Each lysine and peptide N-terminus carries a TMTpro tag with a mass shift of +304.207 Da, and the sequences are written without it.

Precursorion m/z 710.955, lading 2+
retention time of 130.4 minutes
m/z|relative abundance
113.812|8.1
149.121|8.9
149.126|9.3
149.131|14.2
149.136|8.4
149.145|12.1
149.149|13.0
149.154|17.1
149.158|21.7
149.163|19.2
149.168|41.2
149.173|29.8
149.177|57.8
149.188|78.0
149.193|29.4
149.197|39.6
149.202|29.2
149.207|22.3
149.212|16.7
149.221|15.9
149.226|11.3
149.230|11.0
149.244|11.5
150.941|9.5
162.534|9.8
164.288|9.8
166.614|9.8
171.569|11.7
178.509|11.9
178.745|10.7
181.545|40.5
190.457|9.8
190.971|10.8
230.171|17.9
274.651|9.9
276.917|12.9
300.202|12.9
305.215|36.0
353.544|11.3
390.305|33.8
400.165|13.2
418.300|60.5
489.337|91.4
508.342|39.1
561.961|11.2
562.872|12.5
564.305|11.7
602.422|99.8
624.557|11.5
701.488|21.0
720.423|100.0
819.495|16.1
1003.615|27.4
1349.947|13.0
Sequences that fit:
1. IAIVPDGK 90%
PTMs: only the fixed ones | Elemental formula: C53[13C]14H115N11[15N]4O17 | Matched intensity: 40% | Backbone bonds with an ion: 5 of 7 | Precursor neutral mass: 1419.895 Da
Ions assigned: intact tag 305.215, a1 390.305, b1 418.300, b2 489.337, y2 508.342, b3 602.422, b4 701.488, y4 720.423, y5 819.495, y7 1003.615

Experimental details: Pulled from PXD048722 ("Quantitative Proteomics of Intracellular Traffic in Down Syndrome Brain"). The sample was sourced from Mus musculus. Recorded for this sample: strain: Ts65Dn x B6C3F1 offspring; material: cerebral cortex synaptic fraction; extract: Triton-insoluble synaptic fraction. enzyme=trypsin. What were the spectra measured on? Orbitrap Fusion.